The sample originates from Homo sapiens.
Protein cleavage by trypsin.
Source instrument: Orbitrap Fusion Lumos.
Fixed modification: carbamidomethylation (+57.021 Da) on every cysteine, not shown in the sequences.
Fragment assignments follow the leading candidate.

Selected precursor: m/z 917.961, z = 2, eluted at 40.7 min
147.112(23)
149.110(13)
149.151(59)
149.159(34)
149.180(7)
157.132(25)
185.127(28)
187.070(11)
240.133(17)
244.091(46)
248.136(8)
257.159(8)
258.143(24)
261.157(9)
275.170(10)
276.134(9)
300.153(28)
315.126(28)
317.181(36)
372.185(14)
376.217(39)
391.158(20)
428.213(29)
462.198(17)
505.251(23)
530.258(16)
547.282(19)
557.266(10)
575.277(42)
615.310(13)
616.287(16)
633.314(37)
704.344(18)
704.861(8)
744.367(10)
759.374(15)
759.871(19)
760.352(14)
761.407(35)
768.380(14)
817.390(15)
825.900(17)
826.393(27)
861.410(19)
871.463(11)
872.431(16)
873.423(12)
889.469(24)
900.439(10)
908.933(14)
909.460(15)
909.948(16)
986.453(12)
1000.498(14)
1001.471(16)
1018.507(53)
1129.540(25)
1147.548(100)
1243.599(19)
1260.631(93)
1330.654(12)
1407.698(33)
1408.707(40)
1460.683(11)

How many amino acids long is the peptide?
15 amino acid residues.

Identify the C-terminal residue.
K, that is, lysine.

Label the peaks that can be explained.
| m/z | ion |
|---|---|
| 147.112 | y1+ +K |
| 275.170 | y2+ +Q |
| 376.217 | y3+ +T |
| 505.251 | y4+ +E |
| 633.314 | y5+ +Q |
| 761.407 | y6+ +K |
| 889.469 | y7+ +Q |
| 1018.507 | y8+ +E |
| 1147.548 | y9+ +E |
| 1260.631 | y10+ +L |
| 1407.698 | y11+ +F |
| 768.380 | y12++ +Q |
| 825.900 | y13++ +D |
| 861.410 | y14++ +A |
| 185.127 | b2+ +LA |
| 300.153 | b3+ +D |
| 428.213 | b4+ +Q |
| 575.277 | b5+ +F |
| 1330.654 | b11+ |
| 257.159 | y2-H2O+ |
| 258.143 | y2-NH3+ |
| 615.310 | y5-H2O+ |
| 616.287 | y5-NH3+ |
| 871.463 | y7-H2O+ |
| 872.431 | y7-NH3+ |
| 1000.498 | y8-H2O+ |
| 1001.471 | y8-NH3+ |
| 1129.540 | y9-H2O+ |
| 1243.599 | y10-NH3+ |
| 759.374 | y12-H2O++ |
| 759.871 | y12-NH3++ |
| 817.390 | y13-NH3++ |
| 557.266 | b5-H2O+ |
| 157.132 | a2+ |
| 547.282 | a5+ |
| 187.070 | internal AD |
| 244.091 | internal DQ |
| 248.136 | internal QF-CO |
| 261.157 | internal FL |
| 276.134 | internal QF |
| 315.126 | internal ADQ |
| 391.158 | internal DQF |
| 462.198 | internal ADQF |
| 1408.707 | y11+ iso1 |

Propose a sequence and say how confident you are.
1. LADQFLEEQKQETQK	almost certain, 99%

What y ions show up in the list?
y1, y2, y3, y4, y5, y6, y7, y8, y9, y10, y11, y12, y13 and y14.

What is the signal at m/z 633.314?
The ion observed at m/z 633.314 is y5+. It represents the last 5 residues (QETQK), charge 1+.

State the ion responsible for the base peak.
You are looking at y9+ at m/z 1147.548, which corresponds to the last 9 residues (EEQKQETQK), charge 1+.

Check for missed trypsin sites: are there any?
No cut occurred after K10, so the count is 1.